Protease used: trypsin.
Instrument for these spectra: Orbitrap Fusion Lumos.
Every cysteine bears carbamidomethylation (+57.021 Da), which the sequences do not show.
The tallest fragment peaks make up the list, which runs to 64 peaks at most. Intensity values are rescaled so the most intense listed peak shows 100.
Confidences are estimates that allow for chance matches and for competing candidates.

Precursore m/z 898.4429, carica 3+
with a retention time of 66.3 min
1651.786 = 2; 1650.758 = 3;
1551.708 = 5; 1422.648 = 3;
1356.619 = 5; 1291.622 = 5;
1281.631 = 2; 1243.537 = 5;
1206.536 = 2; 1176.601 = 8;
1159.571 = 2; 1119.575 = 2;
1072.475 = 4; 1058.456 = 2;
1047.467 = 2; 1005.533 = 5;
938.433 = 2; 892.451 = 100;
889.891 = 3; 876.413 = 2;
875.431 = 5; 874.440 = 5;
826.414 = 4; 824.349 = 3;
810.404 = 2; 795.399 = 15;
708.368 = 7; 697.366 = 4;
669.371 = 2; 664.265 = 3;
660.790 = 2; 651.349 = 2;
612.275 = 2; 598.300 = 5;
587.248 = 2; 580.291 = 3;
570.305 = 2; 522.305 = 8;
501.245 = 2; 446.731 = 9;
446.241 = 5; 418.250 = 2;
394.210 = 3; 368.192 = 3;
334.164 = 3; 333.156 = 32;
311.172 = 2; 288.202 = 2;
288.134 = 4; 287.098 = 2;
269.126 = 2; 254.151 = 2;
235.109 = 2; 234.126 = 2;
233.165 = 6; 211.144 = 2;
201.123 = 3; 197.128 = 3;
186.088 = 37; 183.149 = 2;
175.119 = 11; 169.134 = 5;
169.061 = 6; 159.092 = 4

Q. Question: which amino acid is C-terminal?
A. Arginine [R].

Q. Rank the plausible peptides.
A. {"GQFIPVGGTWVEMDGNIPSGESFIR": "firm"}

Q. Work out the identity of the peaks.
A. 175.12 (y(1) +R), 288.20 (y(2) +I), 522.31 (y(4) +SF), 651.35 (y(5) +E), 708.37 (y(6) +G), 795.40 (y(7) +S), 892.45 (y(8) +P), 446.73 (y(8)++), 1005.53 (y(9) +I), 1119.58 (y(10) +N), 1176.60 (y(11) +G), 1291.62 (y(12) +D), 1422.65 (y(13) +M), 1551.71 (y(14) +E), 1650.76 (y(15) +V), 186.09 (b(2) +GQ), 333.16 (b(3) +F), 446.24 (b(4) +I), 418.25 (y(3)-NH3), 874.44 (y(8)-H2O), 875.43 (y(8)-NH3), 1159.57 (y(11)-NH3), 580.29 (y(11)-NH3++), 169.06 (b(2)-NH3), 169.13 (int PV-CO), 183.15 (int IP-CO), 197.13 (int PV), 211.14 (int IP), 235.11 (int SF), 254.15 (int PVG), 287.10 (int DGN), 288.13 (int TW), 311.17 (int PVGG), 598.30 (int PVGGTW), 159.09 (immonium W)

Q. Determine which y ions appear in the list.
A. y1, y2, y4, y5, y6, y7, y8, y9, y10, y11, y12, y13, y14 and y15.